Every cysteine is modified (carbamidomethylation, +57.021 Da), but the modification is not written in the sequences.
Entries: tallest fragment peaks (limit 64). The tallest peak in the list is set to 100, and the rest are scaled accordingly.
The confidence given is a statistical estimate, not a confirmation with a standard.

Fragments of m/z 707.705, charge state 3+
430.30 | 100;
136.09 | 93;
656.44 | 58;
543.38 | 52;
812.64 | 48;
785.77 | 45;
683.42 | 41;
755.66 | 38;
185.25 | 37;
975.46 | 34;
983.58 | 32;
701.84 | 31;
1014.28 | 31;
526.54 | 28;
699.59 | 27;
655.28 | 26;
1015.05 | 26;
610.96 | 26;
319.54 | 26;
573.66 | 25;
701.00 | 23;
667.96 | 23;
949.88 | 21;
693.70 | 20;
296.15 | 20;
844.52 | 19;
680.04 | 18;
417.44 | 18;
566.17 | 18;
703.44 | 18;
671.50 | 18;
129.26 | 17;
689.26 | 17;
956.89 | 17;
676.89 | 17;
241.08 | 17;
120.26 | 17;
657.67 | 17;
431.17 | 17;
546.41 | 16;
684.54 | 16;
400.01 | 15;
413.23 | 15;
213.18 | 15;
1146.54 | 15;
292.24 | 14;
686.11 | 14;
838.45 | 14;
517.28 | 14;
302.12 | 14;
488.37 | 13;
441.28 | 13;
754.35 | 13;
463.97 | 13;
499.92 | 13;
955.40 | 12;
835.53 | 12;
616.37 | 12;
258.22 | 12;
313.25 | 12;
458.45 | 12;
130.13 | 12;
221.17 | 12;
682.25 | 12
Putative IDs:
* QIAQAADDLGYYGVLLPTGR [0.99]
Modifications: none | Monoisotopic mass: 2120.0902 Da | Intensity explained: 39% | Bonds covered: 9 of 19 | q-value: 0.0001 | Species: Methylorubrum extorquens | Neutral mass: 2120.093 Da | Residues the ladder does not order: Q1-A3, A5-G10, P17-R20
Peak labels: {"430.30": "y4", "136.09": "imm. Y", "656.44": "y6", "543.38": "y5", "812.64": "y8", "755.66": "y7", "975.46": "y9", "983.58": "b10", "701.84": "p-H2O+++", "655.28": "b12++ or y12++", "431.17": "y4 13C", "1146.54": "b11", "488.37": "y9++", "441.28": "b4", "313.25": "b3"}

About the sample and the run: Sample organism: Methylorubrum extorquens PA1. Experimental condition: strain: PA1; material: bacterial cells; setting: in planta (Arabidopsis thaliana phyllosphere). The peptides come from proteins digested with trypsin. The instrument was Orbitrap Fusion, and the fragmentation method was HCD. Fragment tolerance: 0.5 m/z.